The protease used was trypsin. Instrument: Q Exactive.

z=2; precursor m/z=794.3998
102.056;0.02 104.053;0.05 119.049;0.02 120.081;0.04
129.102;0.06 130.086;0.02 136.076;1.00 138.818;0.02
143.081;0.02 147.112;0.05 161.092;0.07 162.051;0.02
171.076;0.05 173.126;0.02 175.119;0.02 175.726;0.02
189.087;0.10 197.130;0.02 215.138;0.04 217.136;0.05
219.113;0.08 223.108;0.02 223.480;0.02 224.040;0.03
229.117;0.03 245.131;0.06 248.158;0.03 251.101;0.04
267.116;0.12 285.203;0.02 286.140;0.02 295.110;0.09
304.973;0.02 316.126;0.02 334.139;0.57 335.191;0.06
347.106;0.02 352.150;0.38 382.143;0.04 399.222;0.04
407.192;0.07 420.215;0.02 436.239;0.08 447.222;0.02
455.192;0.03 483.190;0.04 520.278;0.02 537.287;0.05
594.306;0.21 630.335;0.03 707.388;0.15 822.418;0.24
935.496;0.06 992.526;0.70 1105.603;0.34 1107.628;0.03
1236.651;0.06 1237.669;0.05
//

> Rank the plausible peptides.
TSYMLGIDIGTTSTK
Conf.: very strong, 99%

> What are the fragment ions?
imm(M): 104.053
y1-H2O: 129.102
y1-NH3: 130.086
imm(Y): 136.076
y1: 147.112
a2: 161.092
b2-H2O: 171.076
b2: 189.087
internal-ML-CO: 217.136
internal-SY-CO: 223.108
internal-ID: 229.117
internal-ML: 245.131
y2: 248.158
internal-SY: 251.101
internal-YM-CO: 267.116
internal-GID: 286.140
internal-YM: 295.110
b3-H2O: 334.139
y3: 335.191
b3: 352.150
internal-SYM: 382.143
internal-LGID: 399.222
y4: 436.239
a4: 455.192
b4: 483.190
y5: 537.287
y6: 594.306
y7: 707.388
y8: 822.418
y9: 935.496
y10: 992.526
y11: 1105.603
y12: 1236.651

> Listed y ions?
y1, y2, y3, y4, y5, y6, y7, y8, y9, y10, y11 and y12.